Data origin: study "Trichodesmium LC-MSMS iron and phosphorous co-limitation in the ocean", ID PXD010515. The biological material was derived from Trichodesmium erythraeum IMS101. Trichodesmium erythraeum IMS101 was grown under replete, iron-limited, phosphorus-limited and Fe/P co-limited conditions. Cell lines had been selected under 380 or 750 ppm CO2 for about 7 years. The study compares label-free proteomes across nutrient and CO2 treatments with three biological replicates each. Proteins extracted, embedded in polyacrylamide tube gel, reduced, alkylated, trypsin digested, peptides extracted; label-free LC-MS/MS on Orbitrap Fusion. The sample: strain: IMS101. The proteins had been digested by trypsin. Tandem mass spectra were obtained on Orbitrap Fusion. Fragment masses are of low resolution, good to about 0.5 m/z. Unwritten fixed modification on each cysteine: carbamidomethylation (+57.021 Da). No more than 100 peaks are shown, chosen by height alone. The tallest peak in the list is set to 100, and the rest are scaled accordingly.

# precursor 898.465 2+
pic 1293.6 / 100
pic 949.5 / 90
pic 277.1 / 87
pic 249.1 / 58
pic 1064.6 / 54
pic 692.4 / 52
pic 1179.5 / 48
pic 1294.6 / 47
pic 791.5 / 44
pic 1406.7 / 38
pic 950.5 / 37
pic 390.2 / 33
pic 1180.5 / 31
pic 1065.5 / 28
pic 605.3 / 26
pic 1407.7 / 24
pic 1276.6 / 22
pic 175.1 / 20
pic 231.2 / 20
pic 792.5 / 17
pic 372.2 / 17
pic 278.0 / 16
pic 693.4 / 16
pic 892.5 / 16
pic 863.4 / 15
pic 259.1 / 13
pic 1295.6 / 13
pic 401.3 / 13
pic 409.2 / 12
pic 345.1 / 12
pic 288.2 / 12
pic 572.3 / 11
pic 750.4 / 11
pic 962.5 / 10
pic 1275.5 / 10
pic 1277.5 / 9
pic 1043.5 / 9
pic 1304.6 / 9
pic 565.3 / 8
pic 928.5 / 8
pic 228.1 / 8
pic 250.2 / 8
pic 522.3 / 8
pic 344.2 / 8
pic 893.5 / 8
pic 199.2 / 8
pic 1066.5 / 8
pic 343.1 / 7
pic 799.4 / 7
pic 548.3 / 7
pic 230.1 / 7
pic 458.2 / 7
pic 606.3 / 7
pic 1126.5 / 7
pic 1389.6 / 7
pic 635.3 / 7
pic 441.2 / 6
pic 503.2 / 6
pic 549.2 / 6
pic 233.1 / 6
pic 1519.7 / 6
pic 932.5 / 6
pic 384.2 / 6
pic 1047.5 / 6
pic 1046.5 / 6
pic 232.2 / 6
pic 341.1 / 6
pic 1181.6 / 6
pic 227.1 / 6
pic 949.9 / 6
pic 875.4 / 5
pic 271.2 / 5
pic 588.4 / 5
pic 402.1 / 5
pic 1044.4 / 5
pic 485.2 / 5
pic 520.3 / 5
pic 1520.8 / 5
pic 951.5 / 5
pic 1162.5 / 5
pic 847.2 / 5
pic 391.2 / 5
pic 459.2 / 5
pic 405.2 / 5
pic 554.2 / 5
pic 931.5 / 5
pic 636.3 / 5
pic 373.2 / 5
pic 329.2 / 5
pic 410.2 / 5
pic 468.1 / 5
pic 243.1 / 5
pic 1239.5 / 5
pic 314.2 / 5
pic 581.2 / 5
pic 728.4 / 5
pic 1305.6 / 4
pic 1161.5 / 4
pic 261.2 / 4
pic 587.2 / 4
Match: EFLLNDDGTVSGFLIR
Certainty: almost certain
Other contenders: none
Formula: C81H126N20O26
Theoretical neutral mass: 1794.9152 Da
Explained intensity: 70%
Backbone bonds with an ion: 14 of 15
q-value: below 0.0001
Measured neutral mass: 1794.915 Da
Residues whose order the peaks leave open: E1-F2
Peak assignments: y1 at 175.1 | a2 at 249.1 | b2-H2O at 259.1 | y2-NH3 at 271.2 | b2 at 277.1 | y2 at 288.2 | b3-H2O at 372.2 | y3-NH3 at 384.2 | b3 at 390.2 | b3 iso1 at 391.2 | y3 at 401.3 | b4-H2O at 485.2 | b4 at 503.2 | y4 at 548.3 | y5-NH3 at 588.4 | y5 at 605.3 | y5 iso1 at 606.3 | y6 at 692.4 | y6 iso1 at 693.4 | y7 at 791.5 | y7 iso1 at 792.5 | y8-NH3 at 875.4 | y8 at 892.5 | y8 iso1 at 893.5 | y9-H2O at 931.5 | y9-NH3 at 932.5 | y9 at 949.5 | y10-H2O at 1046.5 | y10-NH3 at 1047.5 | y10 at 1064.6 | y10 iso1 at 1065.5 | y11-NH3 at 1162.5 | y11 at 1179.5 | y11 iso1 at 1180.5 | y12-H2O at 1275.5 | y12-NH3 at 1276.6 | y12-NH3 iso1 at 1277.5 | y12 at 1293.6 | y12 iso1 at 1294.6 | y13-NH3 at 1389.6 | y13 at 1406.7 | y13 iso1 at 1407.7 | y14 at 1519.7 | y14 iso1 at 1520.8